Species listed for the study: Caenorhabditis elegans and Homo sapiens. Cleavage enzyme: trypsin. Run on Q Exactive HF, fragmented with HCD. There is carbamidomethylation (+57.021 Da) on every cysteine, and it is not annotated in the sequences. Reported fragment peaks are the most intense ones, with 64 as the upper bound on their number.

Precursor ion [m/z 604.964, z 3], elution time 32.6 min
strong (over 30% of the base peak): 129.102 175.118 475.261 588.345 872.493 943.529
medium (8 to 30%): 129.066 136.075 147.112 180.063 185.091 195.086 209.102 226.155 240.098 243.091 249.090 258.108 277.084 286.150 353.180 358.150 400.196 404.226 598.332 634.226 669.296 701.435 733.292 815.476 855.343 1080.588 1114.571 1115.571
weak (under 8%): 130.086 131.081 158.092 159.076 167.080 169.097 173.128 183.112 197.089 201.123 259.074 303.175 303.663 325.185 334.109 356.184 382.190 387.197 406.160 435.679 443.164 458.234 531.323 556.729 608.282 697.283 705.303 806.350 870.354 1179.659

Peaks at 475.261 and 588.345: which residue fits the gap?
The peaks are 113.084 apart, matching leucine or isoleucine (L/I) with residue mass 113.084.

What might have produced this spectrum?
M[Oxidation]EGHYVHAGNIIATQR [99%]

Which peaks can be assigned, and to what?
- y5, 588.345
- y4, 475.261
- y8, 872.493
- y9, 943.529
- y1, 175.118
- b6, 733.292
- y6, 701.435
- y7, 815.476
- y10, 1080.588
- y3, 404.226
- internal-AG, 129.066
- a2, 249.090
- immonium Y, 136.075
- b6-H2O 2+, 358.150
- b6-CH4SO, 669.296
- b5, 634.226
- internal-GH, 195.086
- b2, 277.084
- internal-HYV, 400.196
- internal-HA, 209.102
- y2-NH3, 286.150
- y4-NH3, 458.234
- b10 2+, 556.729
- b7 2+, 435.679
- y3-NH3, 387.197
- y11, 1179.659
- y1-NH3, 158.092
- b2-H2O, 259.074
- a6, 705.303
- y2, 303.175
- b3, 334.109
- b7, 870.354

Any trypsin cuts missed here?
There are none.